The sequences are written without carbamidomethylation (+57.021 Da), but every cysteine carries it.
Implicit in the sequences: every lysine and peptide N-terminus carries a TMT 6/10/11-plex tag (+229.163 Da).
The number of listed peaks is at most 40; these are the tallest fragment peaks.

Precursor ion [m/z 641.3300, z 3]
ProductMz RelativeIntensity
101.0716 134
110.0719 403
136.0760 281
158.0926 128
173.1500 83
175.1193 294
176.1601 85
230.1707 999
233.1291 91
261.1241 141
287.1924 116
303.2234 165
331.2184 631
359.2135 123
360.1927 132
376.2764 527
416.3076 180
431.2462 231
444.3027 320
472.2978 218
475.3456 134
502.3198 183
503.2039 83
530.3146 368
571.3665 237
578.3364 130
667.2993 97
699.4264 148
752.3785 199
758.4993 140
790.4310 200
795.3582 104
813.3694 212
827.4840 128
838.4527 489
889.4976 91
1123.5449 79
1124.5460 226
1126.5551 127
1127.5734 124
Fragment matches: {"cleaved tag": 230.1707, "a1": 331.2184, "imm H": 110.0719, "a2": 444.3027, "y1": 175.1193, "imm Y": 136.0760, "b3": 571.3665, "b2": 472.2978, "b4": 699.4264, "imm Q": 101.0716, "y1-NH3": 158.0926, "b5": 827.4840, "b1": 359.2135, "y6": 795.3582, "y5": 667.2993, "y4-NH3": 503.2039}
Interpretation: ELVQQYHQFQCGR
ID confidence: very likely
Also possible: n/a
PTMs: only the fixed ones; Error: +11.1 ppm; Matched intensity: 49%; Bond coverage: 8 of 12; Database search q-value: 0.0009; Taxon: Mus musculus; Stretches of unproven order: Y6-H7, F9-G12

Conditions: The sample comes from Mus musculus. Recorded for this sample: material: skeletal muscle. The proteins were cleaved with trypsin. Recorded on Q Exactive HF.